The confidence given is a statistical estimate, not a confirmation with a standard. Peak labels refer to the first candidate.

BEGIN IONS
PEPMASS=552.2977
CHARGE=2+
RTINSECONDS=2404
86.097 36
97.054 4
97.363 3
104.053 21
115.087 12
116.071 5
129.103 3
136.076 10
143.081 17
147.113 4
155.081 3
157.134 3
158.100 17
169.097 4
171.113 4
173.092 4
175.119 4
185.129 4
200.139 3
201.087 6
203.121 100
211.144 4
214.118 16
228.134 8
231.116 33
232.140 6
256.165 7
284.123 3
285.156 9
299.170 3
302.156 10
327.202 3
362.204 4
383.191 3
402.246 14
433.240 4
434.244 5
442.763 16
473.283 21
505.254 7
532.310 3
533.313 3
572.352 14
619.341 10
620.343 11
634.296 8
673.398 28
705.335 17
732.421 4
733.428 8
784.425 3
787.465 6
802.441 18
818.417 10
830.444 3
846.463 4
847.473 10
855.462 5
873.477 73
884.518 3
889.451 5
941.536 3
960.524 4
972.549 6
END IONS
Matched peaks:
- Imm-L/I, 86.097
- Imm-M, 104.053
- int. VA, 171.113
- int. AE-CO, 173.092
- y1, 175.119
- int. AE, 201.087
- a2, 203.121
- int. VAG, 228.134
- b2, 231.116
- y2, 232.140
- int. AGLG, 299.170
- b3, 302.156
- y4, 402.246
- y5, 473.283
- y6, 572.352
- y7, 673.398
- y8-H2O, 784.425
- y8, 802.441
- y9-H2O, 855.462
- y9, 873.477
- y10, 972.549
Likeliest peptide: MVAETVAGLGR
Estimated probability: 99%
Alternative assignments: -
Modifications: none | Chemical formula: C46H82N14O15S | Mass error: +0.3 ppm | Intensity explained: 59% | Source protein: Short-chain dehydrogenase/reductase SDR (Pden_4822, A1BBI9) | Organism: Paracoccus denitrificans
Apparently also in the isolation window: AALNLSVAGASK/2 at m/z 551.32, with b2 143.081, y1 147.113, b3 256.165, y4 362.204, y5 433.240, y6 532.310, y7 619.341, y8 732.421, y9 846.463

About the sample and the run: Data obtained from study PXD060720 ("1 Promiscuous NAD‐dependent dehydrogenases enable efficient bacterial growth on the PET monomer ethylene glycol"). The analysed material came from Paracoccus denitrificans SD1. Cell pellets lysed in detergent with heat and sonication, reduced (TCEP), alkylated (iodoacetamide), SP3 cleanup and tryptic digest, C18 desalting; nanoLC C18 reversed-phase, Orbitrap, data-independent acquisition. Experimental condition: material: cells. Digestion: trypsin. Instrument: Orbitrap Exploris 480 (fragmentation by HCD).